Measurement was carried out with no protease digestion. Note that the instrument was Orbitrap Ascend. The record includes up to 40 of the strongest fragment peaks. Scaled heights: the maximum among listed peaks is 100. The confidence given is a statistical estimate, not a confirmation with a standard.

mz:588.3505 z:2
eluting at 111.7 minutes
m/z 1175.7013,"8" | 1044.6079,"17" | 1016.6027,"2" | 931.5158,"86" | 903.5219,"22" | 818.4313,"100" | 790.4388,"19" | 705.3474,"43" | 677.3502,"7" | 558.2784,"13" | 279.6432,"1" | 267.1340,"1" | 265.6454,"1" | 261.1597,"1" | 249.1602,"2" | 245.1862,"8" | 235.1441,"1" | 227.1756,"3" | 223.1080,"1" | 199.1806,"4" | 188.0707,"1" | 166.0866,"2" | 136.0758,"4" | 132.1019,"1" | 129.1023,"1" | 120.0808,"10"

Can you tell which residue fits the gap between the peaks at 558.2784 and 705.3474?
The difference is 147.0690, which corresponds to phenylalanine (F), residue mass 147.0684.

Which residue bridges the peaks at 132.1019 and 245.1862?
Measured gap 113.0843 versus residue mass 113.0841: a match to leucine or isoleucine (L/I).

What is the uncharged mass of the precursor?
1174.686 Da, which is the difference m/z − 1.00728 multiplied by 2.

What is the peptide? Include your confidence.
* TRYHFLILL, 0.99

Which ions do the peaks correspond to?
| m/z | ion |
|---|---|
| 132.1019 | y1 |
| 245.1862 | y2 |
| 558.2784 | b4 |
| 279.6432 | b4 2+ |
| 705.3474 | b5 |
| 818.4313 | b6 |
| 931.5158 | b7 |
| 1044.6079 | b8 |
| 227.1756 | y2-H2O |
| 677.3502 | a5 |
| 790.4388 | a6 |
| 903.5219 | a7 |
| 1016.6027 | a8 |
| 1175.7013 | prec |
| 261.1597 | internal-FL |
| 120.0808 | imm. F |
| 136.0758 | imm. Y |

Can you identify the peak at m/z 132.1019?
m/z 132.1019 is identified as y1, representing the last residue (L), charge 1+.

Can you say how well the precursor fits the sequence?
Referenced to the computed m/z of 588.3504, the error is +0.2 ppm.